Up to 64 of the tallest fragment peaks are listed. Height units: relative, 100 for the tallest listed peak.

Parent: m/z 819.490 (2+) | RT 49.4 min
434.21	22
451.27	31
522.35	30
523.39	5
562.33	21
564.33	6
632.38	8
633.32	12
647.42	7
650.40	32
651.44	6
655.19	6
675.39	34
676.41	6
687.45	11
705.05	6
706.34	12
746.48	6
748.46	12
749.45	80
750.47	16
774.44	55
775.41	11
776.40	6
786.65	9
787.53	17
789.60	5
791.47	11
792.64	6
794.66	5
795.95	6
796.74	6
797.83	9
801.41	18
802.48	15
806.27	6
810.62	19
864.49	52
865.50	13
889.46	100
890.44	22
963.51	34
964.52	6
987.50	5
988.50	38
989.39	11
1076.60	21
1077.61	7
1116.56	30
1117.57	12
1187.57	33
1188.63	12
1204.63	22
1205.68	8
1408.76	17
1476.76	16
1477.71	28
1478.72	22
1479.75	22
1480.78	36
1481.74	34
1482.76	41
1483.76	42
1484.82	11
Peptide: [TMTpro]-EQLVDVQAK[TMTpro]
Estimated confidence: 99%
Modifications: a TMTpro tag on the N-terminus and a TMTpro tag on K9
Calculated monoisotopic mass: 1636.9645 Da
Explained intensity: 65%
Bond coverage: 8 of 8
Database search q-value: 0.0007
Protein: Hexokinase HKDC1 (HKDC1, Q2TB90)
Residues: 482-490
Taxon: Homo sapiens
Measured neutral mass: 1636.965 Da
Stretches of unproven order: none
Marked peaks:
434.21	22 [b1]
451.27	31 [y1]
522.35	30 [y2]
523.39	5 [y2 iso1]
562.33	21 [b2]
564.33	6 [?]
632.38	8 [y3-H2O]
633.32	12 [y3-NH3]
647.42	7 [a3]
650.40	32 [y3]
651.44	6 [y3 iso1]
655.19	6 [?]
675.39	34 [b3]
676.41	6 [b3 iso1]
687.45	11 [?]
705.05	6 [?]
706.34	12 [?]
746.48	6 [a4]
748.46	12 [?]
749.45	80 [y4]
750.47	16 [y4 iso1]
774.44	55 [b4]
775.41	11 [b4 iso1]
776.40	6 [?]
786.65	9 [?]
787.53	17 [?]
789.60	5 [?]
791.47	11 [?]
792.64	6 [?]
794.66	5 [?]
795.95	6 [?]
796.74	6 [?]
797.83	9 [?]
801.41	18 [?]
802.48	15 [?]
806.27	6 [?]
810.62	19 [precursor-H2O^2]
864.49	52 [y5]
865.50	13 [y5 iso1]
889.46	100 [b5]
890.44	22 [b5 iso1]
963.51	34 [y6]
964.52	6 [y6 iso1]
987.50	5 [?]
988.50	38 [b6]
989.39	11 [b6 iso1]
1076.60	21 [y7]
1077.61	7 [y7 iso1]
1116.56	30 [b7]
1117.57	12 [b7 iso1]
1187.57	33 [b8]
1188.63	12 [b8 iso1]
1204.63	22 [y8]
1205.68	8 [y8 iso1]
1408.76	17 [?]
1476.76	16 [?]
1477.71	28 [?]
1478.72	22 [?]
1479.75	22 [?]
1480.78	36 [?]
1481.74	34 [?]
1482.76	41 [?]
1483.76	42 [?]
1484.82	11 [?]

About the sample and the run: The specimen is from Homo sapiens. Conditions of this sample: material: retina (macular punch inferior to fovea); mixed in multiplex: post-mortem interval 12 h and 18 h, 7 donors; fraction: high pH fraction 22% acetonitrile. Protein digestion was performed with trypsin. Fragment spectra were generated by CID and measured on Orbitrap Eclipse. Expect fragment mass errors of up to 0.5 m/z.